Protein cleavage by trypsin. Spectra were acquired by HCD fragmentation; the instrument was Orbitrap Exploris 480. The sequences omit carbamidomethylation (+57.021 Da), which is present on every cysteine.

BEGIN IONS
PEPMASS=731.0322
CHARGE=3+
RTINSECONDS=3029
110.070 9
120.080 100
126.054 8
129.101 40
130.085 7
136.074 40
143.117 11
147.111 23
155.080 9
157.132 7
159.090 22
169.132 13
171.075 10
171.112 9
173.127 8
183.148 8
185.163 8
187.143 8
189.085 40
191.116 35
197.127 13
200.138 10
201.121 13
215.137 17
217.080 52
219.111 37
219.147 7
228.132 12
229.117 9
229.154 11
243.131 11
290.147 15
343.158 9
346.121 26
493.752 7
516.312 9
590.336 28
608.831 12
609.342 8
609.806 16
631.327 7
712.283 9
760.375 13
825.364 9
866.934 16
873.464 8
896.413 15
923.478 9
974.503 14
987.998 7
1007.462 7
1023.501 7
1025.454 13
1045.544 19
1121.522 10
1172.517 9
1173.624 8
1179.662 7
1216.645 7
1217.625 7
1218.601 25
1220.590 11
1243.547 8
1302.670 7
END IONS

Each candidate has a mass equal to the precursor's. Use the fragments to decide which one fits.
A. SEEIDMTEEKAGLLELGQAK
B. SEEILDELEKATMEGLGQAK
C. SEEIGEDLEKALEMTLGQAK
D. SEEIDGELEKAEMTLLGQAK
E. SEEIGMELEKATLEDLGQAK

Choice E, SEEIGMELEKATLEDLGQAK. Tally of matched b and y ions: 7 for A, 7 for B, 7 for C, 7 for D and 12 for E.

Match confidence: confident
Ion assignments:
147.111,y1
516.312,y5
760.375,y7
873.464,y8
974.503,y9
1045.544,y10
1302.670,y12
866.934,y16++
923.478,y17++
987.998,y18++
217.080,b2
346.121,b3
129.101,y1-H2O
130.085,y1-NH3
200.138,y2-H2O
201.121,y2-NH3
189.085,a2